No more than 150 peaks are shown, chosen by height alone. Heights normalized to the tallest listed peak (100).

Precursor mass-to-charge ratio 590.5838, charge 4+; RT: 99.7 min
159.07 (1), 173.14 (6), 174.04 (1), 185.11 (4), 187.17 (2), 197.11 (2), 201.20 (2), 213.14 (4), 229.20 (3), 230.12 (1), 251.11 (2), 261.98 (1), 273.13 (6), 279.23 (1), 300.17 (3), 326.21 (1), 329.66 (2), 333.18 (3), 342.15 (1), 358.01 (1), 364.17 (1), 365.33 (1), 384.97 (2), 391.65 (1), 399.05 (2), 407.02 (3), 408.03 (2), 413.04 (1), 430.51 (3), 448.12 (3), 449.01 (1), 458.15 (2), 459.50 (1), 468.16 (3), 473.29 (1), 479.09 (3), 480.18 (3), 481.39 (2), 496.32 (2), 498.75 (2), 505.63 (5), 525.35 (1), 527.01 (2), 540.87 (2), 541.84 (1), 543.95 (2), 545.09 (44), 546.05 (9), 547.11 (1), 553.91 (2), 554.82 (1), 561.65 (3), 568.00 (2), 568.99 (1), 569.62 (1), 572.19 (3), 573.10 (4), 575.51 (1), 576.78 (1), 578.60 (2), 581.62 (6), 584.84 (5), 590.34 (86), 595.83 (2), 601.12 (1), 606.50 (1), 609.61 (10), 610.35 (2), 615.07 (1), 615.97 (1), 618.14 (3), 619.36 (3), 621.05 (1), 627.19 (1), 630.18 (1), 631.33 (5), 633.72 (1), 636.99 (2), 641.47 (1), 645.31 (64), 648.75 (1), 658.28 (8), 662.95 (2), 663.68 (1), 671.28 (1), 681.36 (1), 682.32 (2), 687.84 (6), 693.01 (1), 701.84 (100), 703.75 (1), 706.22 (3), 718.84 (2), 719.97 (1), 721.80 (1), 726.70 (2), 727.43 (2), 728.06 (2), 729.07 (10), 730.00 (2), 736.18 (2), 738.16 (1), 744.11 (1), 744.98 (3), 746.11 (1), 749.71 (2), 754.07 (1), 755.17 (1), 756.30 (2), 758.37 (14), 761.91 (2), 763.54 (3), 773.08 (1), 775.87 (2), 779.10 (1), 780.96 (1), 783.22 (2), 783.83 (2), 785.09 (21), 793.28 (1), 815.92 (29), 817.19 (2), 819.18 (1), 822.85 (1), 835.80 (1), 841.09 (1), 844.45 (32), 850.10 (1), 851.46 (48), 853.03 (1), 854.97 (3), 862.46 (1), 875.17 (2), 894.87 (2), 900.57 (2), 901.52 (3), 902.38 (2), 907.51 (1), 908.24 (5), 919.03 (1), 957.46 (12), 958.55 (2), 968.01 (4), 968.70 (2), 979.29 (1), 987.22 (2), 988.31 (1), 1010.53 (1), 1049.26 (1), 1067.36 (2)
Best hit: VRLYRPFSAQALIDAIPDSVK
ID confidence: very strong
Elemental formula: C108H175N29O30
Calculated mass: 2358.3060 Da
Precursor error: +0.1 ppm
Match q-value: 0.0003
Precursor neutral mass: 2358.306 Da
Order not shown by the fragments: V1-P6, F7-Q10, S19-K21
Peak assignments: y3+ (333.18); y4+ (448.12); y4+ M+1 (449.01); y5+ (545.09); y5+ M+1 (546.05); b10++ (609.61); b11++ (645.31); y6+ (658.28); b12++ (701.84); y7+ (729.07); y7+ M+1 (730.00); b13++ (758.37); b6+ (785.09); b14++ (815.92); y8+ (844.45); b15++ (851.46); y9+ (957.46); y9+ M+1 (958.55)

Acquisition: The protease here was trypsin. The measurements used Orbitrap Fusion Lumos as the mass spectrometer and HCD for fragmentation. Expect fragment mass errors of up to 0.5 m/z.